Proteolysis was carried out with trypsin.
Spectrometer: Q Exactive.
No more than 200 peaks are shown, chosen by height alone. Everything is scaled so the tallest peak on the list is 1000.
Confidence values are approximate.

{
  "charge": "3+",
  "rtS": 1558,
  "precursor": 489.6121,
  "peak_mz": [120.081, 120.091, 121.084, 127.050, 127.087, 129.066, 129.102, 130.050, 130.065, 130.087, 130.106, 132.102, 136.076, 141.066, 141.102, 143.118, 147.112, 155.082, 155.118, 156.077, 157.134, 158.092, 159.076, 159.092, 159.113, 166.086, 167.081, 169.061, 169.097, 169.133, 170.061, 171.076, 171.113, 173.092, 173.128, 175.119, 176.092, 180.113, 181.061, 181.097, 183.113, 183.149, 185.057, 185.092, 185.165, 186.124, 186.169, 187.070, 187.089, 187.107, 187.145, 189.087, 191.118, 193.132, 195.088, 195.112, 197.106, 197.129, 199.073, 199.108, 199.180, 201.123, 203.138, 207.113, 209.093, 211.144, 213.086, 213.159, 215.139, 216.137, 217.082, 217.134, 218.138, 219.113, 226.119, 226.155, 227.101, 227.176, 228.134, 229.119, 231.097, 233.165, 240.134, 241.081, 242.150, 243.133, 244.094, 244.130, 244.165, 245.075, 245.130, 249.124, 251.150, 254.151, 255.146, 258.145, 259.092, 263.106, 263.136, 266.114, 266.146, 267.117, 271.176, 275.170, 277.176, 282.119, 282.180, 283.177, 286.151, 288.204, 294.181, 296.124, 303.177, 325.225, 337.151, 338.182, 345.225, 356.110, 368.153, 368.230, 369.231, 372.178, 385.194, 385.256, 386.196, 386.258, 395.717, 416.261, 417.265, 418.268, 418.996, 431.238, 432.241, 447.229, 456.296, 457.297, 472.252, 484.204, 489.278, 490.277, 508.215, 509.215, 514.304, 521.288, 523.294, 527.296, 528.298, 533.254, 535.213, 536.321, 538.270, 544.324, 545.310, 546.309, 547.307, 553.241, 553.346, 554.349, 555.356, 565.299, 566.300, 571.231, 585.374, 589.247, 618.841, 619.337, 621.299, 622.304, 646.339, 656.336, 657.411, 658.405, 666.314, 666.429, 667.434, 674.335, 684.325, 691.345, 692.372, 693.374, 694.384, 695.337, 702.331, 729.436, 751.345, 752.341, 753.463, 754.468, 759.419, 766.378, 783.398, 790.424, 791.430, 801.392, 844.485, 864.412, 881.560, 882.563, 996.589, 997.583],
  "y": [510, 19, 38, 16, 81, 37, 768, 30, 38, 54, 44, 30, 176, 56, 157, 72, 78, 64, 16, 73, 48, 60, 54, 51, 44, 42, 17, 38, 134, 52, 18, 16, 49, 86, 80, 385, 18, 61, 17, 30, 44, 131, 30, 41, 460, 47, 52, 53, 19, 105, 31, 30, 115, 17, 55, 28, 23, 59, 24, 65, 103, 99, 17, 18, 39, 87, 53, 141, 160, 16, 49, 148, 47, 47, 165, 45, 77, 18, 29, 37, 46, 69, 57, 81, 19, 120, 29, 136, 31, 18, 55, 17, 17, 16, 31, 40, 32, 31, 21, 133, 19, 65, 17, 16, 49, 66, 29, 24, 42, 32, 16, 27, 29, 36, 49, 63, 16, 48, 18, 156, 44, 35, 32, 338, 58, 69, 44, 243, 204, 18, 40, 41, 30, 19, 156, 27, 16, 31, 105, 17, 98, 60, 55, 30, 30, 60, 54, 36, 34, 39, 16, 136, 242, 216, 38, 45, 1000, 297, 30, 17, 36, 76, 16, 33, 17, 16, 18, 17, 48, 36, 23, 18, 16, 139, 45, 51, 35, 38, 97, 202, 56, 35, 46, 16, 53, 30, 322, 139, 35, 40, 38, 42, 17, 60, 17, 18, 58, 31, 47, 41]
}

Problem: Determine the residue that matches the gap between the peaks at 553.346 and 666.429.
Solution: Measured gap 113.083 versus residue mass 113.084: a match to leucine or isoleucine (L/I).

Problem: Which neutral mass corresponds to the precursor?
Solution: 1465.814 Da, i.e. (m/z − 1.00728) × 3.

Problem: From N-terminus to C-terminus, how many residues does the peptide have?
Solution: 13 residues.

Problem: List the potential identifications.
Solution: VLEEDKSLPAPIR, very strong, 99%

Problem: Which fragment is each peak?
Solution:
158.09 → y1-NH3
175.12 → y1
185.17 → a2
186.17 → a2 M+1
193.13 → y3²⁺
213.16 → b2
271.18 → y2-NH3
277.18 → y5²⁺
282.18 → internal LPA
288.20 → y2
368.23 → y3-NH3
369.23 → y3-NH3 M+1
372.18 → internal LEE
385.26 → y3
386.26 → y3 M+1
456.30 → y4
457.30 → y4 M+1
536.32 → y5-NH3
553.35 → y5
554.35 → y5 M+1
555.36 → y5 M+2
666.43 → y6
667.43 → y6 M+1
753.46 → y7
754.47 → y7 M+1
801.39 → b7
881.56 → y8
882.56 → y8 M+1
996.59 → y9
997.58 → y9 M+1

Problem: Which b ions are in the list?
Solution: b2 and b7.

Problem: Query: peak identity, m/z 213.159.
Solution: mz=213.159; ion=b2; description=the first 2 residues (VL), charge 1+

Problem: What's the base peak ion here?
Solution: m/z 553.346 corresponds to y5, i.e. the last 5 residues (PAPIR), charge 1+.